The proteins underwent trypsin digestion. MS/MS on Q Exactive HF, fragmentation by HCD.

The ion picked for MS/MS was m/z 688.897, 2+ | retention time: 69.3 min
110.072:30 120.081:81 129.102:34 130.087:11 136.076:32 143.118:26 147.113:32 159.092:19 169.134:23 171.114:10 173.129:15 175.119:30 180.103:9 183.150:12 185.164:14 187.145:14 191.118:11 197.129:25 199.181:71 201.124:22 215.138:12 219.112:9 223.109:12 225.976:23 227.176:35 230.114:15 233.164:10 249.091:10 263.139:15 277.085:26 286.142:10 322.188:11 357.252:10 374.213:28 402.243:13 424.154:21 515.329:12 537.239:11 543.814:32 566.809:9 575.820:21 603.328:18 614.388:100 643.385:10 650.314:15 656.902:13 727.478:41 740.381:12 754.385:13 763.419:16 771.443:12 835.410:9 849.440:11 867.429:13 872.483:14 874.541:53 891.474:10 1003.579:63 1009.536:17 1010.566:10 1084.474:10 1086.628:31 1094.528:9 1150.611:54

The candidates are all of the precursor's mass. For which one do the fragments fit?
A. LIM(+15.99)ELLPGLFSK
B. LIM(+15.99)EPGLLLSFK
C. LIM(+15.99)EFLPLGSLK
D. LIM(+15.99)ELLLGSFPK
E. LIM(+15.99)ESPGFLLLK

Answer: C
b and y ions that find a matching peak: 7 for A, 7 for B, 11 for C, 7 for D and 7 for E.

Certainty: 99%
Assignments:
  120.08 imm. F
  129.10 y_1-H2O
  130.09 y_1-NH3
  143.12 internal LG-CO
  147.11 y_1
  171.11 internal LG
  173.13 internal SL-CO
  199.18 a_2
  201.12 internal SL
  227.18 b_2
  249.09 internal M(+15.99)E-CO
  277.09 internal M(+15.99)E
  374.21 b_3
  424.15 internal M(+15.99)EF
  537.24 internal IM(+15.99)EF
  543.81 y_10-CH4SO 2+
  566.81 y_10-H2O 2+
  575.82 y_10 2+
  614.39 y_6
  650.31 b_5
  656.90 p-CH4SO 2+
  727.48 y_7
  763.42 b_6
  874.54 y_8
  1003.58 y_9
  1086.63 y_10-CH4SO
  1150.61 y_10